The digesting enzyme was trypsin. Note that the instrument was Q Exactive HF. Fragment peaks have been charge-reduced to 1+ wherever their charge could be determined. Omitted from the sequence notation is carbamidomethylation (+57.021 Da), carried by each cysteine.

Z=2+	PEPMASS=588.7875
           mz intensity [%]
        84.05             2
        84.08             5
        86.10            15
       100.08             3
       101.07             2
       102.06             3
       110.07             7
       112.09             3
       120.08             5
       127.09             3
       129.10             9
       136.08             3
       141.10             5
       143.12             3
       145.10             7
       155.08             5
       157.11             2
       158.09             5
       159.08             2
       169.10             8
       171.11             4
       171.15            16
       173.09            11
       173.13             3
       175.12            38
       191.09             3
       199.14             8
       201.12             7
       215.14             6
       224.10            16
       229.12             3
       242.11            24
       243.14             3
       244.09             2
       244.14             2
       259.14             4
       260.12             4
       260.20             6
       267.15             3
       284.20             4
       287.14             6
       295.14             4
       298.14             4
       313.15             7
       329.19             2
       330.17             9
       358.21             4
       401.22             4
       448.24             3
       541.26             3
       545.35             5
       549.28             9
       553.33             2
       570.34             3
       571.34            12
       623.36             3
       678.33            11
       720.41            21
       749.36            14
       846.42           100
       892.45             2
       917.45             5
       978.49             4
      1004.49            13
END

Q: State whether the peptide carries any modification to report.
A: None to report.

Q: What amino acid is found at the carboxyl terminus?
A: Arginine, written R.

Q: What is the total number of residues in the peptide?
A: 12 amino acid residues.

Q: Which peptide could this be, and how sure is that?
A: ATSAPAETAAMR (secure, 99%)

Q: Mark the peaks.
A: 846.42 [y8]; 175.12 [y1]; 242.11 [b3-H2O]; 749.36 [y7]; 1004.49 [y10]; 678.33 [y6]; 173.09 [b2]; 549.28 [y5]; 169.10 [internal AP]; 145.10 [a2]; 313.15 [b4-H2O]; 141.10 [internal AP-CO]; 155.08 [b2-H2O]; 917.45 [y9]; 158.09 [y1-NH3]; 260.12 [b3]; 298.14 [internal PAE]; 448.24 [y4]; 102.06 [immonium E]; 112.09 [immonium R-NH3]; 541.26 [internal PAETAA]; 84.05 [immonium E-H2O]; 159.08 [internal SA]; 157.11 [y1-H2O]